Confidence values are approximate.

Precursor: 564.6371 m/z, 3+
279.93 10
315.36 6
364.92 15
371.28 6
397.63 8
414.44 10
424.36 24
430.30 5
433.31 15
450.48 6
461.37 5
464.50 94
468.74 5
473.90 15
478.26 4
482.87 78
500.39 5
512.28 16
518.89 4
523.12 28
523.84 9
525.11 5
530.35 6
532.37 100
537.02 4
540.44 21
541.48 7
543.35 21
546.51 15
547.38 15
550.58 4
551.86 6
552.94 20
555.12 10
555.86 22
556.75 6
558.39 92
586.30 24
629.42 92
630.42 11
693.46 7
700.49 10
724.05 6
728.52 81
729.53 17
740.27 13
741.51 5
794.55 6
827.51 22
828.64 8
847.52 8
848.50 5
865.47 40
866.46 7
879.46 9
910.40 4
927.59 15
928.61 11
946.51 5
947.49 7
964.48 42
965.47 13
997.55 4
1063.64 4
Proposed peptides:
1) VNTSQYTAVVAPSLGGK [99%]
PTMs: none
Calculated monoisotopic mass: 1690.8890 Da
Mass error: +0.3 ppm
Explained intensity: 67%
Cleavages seen: 9 of 16
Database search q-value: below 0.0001
Measured neutral mass: 1690.889 Da
Annotation: y6^2 at 279.93; y8^2 at 364.92; y9^2 at 414.44; b8-H2O^2 at 424.36; b8^2 at 433.31; y5 at 461.37; b9-H2O^2 at 473.90; b9^2 at 482.87; y11^2 at 500.39; b5-H2O at 512.28; b5 at 530.35; b10^2 at 532.37; y6-H2O at 540.44; y6-H2O iso1 at 541.48; y6 at 558.39; y7 at 629.42; y7 iso1 at 630.42; b6 at 693.46; y8 at 728.52; y8 iso1 at 729.53; y15^2 at 740.27; b7 at 794.55; y9 at 827.51; y9 iso1 at 828.64; b8-H2O at 847.52; b8 at 865.47; b8 iso1 at 866.46; b9-H2O at 946.51; b9-NH3 at 947.49; b9 at 964.48; b9 iso1 at 965.47; b10 at 1063.64

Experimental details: Organisms in this study: Bathymodiolus thermophilus and Bathymodiolus azoricus. The sample: material: gill tissue. Cleavage enzyme: trypsin. The fragment scans are low resolution (about ±0.5 m/z).